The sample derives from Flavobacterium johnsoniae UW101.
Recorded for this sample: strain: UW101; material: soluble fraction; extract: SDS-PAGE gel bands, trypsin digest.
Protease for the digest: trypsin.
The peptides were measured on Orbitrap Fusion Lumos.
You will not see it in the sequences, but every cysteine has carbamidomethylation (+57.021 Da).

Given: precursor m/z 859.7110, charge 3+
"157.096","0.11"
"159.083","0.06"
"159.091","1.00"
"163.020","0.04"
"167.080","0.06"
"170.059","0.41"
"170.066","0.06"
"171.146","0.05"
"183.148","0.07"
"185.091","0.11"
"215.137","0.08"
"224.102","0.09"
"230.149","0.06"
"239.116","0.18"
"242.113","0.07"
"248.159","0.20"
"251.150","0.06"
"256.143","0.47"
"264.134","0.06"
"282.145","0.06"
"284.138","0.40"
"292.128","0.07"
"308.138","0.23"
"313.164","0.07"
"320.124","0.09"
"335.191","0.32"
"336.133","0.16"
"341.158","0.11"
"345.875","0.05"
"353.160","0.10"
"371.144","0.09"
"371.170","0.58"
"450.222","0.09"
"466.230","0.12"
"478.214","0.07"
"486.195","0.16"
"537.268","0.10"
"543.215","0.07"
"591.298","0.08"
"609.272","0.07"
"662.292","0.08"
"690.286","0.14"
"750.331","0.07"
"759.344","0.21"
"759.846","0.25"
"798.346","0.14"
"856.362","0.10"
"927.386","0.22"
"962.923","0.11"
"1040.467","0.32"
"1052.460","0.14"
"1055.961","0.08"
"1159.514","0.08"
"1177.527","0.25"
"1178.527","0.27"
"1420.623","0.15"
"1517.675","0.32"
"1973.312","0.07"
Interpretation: WPSPWSDGFPGWHLECTAMSTK - near certain, 99%
Theoretical neutral mass: 2576.1253 Da
Matched intensity: 73%
Source protein: Cysteine--tRNA ligase (cysS, A5FHM5)
Neutral mass: 2576.111 Da
Peak assignments: y2 248.159 | y3 335.191 | y4 466.230 | y5 537.268 | y7 798.346 | y8 927.386 | y9 1040.467 | y10 1177.527 | y12 1420.623 | y13 1517.675 | y13(2+) 759.344 | b2 284.138 | b3 371.170 | b7 856.362 | y2-H2O 230.149 | y10-H2O 1159.514 | b3-H2O 353.160 | a2 256.143 | int PS-CO 157.096 | int PS-H2O 167.080 | int PS 185.091 | int HL 251.150 | int PSP-H2O 264.134 | int PSP 282.145 | int DGF 320.124 | int PGW 341.158 | int PGWH 478.214 | int PWSD 486.195 | int PWSDG 543.215 | int PGWHL 591.298 | int PWSDGF 690.286 | Imm-W 159.091 | y13(2+)+i 759.846 | y10+i 1178.527